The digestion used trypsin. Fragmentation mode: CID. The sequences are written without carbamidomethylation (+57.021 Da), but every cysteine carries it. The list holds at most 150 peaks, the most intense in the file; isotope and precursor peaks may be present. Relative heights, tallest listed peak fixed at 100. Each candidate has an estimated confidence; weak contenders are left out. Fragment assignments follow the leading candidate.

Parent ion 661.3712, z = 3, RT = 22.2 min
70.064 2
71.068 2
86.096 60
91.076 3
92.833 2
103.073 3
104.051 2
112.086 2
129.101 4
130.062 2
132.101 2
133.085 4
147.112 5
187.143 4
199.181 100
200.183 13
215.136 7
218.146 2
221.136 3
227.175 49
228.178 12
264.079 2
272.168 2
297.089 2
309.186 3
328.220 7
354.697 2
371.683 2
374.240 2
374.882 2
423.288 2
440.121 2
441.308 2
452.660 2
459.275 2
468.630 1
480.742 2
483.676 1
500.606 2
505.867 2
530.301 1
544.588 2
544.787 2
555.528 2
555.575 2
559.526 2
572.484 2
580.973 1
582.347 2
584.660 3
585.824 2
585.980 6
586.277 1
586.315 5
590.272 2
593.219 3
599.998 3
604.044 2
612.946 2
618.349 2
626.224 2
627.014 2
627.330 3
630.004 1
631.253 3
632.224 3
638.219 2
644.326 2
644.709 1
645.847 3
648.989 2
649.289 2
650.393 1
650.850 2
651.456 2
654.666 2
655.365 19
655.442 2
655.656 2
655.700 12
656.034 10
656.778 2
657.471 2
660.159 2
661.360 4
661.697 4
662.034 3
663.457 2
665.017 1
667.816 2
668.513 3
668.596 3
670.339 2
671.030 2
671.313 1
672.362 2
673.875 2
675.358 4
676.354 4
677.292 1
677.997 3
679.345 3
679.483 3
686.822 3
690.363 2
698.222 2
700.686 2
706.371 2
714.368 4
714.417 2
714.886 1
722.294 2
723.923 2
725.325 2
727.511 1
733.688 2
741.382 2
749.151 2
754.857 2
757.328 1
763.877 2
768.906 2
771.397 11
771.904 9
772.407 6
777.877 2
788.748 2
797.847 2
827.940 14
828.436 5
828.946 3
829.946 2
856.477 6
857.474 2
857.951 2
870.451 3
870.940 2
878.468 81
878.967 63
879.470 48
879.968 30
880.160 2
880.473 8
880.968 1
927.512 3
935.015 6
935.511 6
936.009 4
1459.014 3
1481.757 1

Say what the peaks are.
147.112  y1 +K
856.477  y7
585.824  y9^2 +WK
714.368  y11^2 +QE
771.397  y12^2 +N
827.940  y13^2 +I
878.468  y14^2 +T
585.980  y14^3
935.015  y15^2 +I
227.175  b2 +LI
328.220  b3 +T
441.308  b4 +I
129.101  y1-H2O
423.288  b4-H2O
199.181  a2
655.365  p-H2O^3
187.143  int IT-CO
215.136  int IT
70.064  Imm-P
86.096  Imm-L/I
200.183  a2 isotope
228.178  b2 isotope
586.315  y14^3 isotope
655.700  p-H2O^3 isotope
656.034  p-H2O^3 2nd isotope
771.904  y12^2 isotope
772.407  y12^2 2nd isotope
828.436  y13^2 isotope
857.474  y7 isotope
878.967  y14^2 isotope
879.470  y14^2 2nd isotope
879.968  y14^2 3rd isotope
935.511  y15^2 isotope
936.009  y15^2 2nd isotope

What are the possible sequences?
1. LITINQEWKPIEELQK [99%]